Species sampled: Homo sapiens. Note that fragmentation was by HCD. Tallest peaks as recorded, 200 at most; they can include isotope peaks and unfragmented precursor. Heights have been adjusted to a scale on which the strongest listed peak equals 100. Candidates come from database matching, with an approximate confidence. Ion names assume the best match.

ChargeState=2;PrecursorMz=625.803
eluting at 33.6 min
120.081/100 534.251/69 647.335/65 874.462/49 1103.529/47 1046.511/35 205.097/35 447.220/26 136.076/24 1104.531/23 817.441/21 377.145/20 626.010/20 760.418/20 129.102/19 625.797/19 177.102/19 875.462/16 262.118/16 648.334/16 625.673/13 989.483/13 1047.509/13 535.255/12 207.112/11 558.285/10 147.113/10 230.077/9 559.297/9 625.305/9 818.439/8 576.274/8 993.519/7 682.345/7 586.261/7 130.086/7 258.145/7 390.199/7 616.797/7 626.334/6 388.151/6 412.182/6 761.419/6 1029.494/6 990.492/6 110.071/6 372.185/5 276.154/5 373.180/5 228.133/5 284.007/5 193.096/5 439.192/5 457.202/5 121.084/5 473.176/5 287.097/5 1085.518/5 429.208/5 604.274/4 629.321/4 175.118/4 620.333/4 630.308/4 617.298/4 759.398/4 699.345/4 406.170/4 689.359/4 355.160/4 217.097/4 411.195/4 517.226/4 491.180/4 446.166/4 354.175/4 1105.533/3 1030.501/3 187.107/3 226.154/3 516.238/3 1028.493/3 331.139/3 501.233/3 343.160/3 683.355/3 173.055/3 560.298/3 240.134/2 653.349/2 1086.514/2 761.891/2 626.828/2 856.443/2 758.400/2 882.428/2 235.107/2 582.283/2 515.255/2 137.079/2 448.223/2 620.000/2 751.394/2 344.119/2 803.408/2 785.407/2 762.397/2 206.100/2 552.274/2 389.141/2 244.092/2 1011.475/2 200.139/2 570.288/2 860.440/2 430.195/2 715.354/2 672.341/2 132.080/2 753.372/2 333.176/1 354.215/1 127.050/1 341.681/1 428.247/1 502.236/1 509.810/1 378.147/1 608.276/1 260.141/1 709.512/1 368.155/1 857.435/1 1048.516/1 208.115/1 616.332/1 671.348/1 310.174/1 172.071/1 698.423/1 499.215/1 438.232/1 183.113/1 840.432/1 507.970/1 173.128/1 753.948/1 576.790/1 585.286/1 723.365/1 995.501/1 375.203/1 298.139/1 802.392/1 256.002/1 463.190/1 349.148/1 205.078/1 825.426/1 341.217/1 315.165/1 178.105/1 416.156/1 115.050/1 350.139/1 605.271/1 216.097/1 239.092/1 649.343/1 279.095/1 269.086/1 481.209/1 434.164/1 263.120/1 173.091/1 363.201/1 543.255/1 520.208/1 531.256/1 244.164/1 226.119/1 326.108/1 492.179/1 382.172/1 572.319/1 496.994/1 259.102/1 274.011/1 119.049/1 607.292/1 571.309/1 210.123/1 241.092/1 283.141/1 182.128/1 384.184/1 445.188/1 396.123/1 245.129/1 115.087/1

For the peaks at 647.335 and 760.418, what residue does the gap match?
The match is leucine or isoleucine (L/I): gap 113.083, residue mass 113.084.

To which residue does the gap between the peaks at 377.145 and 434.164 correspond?
Measured gap 57.019 versus residue mass 57.021: a match to glycine (G).

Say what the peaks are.
115.050 int. GG, 120.081 immonium F, 121.084 immonium F 13C, 129.102 y1-H2O, 130.086 y1-NH3, 147.113 y1, 172.071 int. GN, 173.055 int. GD, 177.102 a2, 178.105 a2 13C, 205.097 b2, 206.100 b2 13C, 216.097 int. NE-CO, 228.133 int. GGL, 230.077 int. GGD, 241.092 int. SGN-H2O, 244.092 int. NE, 258.145 y2-H2O, 259.102 int. SGN, 262.118 b3, 263.120 b3 13C, 276.154 y2, 287.097 int. GGDG, 315.165 y6-H2O^2, 341.217 int. GGLL, 343.160 int. DGGL, 349.148 a4, 372.185 y3-H2O, 377.145 b4, 378.147 b4 13C, 390.199 y3, 406.170 a5, 416.156 b5-H2O, 429.208 y4-H2O, 430.195 y4-NH3, 434.164 b5, 447.220 y4, 448.223 y4 13C, 473.176 b6-H2O, 516.238 y5-H2O, 517.226 y5-NH3, 534.251 y5, 535.255 y5 13C, 552.274 y12^2, 576.274 a7, 586.261 b7-H2O, 604.274 b7, 616.797 p-H2O^2, 617.298 p-H2O^2 13C, 629.321 y6-H2O, 630.308 y6-NH3, 647.335 y6, 648.334 y6 13C, 649.343 y6 13C2, 699.345 b8-H2O, 760.418 y7, 761.419 y7 13C, 817.441 y8, 818.439 y8 13C, 856.443 y9-H2O, 857.435 y9-NH3, 874.462 y9, 875.462 y9 13C, 989.483 y10, 990.492 y10 13C, 1028.493 y11-H2O, 1046.511 y11, 1047.509 y11 13C, 1048.516 y11 13C2, 1085.518 y12-H2O, 1086.514 y12-H2O 13C, 1103.529 y12, 1104.531 y12 13C, 1105.533 y12 13C2

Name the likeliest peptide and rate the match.
FGGDGGLLSGNEK [0.99]